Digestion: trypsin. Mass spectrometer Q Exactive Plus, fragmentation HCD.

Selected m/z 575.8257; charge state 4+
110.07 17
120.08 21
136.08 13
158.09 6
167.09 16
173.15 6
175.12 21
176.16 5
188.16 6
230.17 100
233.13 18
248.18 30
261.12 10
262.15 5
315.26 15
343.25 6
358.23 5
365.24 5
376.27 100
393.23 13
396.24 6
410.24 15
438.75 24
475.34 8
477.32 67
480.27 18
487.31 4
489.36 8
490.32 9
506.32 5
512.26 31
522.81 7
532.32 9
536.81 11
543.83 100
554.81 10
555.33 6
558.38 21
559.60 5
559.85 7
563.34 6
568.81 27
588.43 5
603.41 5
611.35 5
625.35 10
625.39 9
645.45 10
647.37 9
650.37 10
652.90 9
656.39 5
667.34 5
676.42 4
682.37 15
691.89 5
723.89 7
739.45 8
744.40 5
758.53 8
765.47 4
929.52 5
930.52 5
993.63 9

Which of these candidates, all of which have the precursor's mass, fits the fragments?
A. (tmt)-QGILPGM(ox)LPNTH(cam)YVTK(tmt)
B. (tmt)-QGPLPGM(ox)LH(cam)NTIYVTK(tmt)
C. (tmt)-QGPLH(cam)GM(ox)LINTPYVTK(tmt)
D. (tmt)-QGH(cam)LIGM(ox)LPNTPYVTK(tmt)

(tmt)-QGPLH(cam)GM(ox)LINTPYVTK(tmt) (C).

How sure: probable, 90%
Annotated peaks:
* 230.17 = cleaved tag
* 376.27 = y1
* 477.32 = y2
* 512.26 = b7++
* 568.81 = b8++
* 438.75 = b6++
* 558.38 = y3-H2O
* 110.07 = imm(H)
* 410.24 = b5++
* 682.37 = b10++
* 136.08 = imm(Y)
* 625.35 = b9++
* 625.39 = b4
* 739.45 = y4
* 723.89 = b11-H2O++
* 358.23 = b1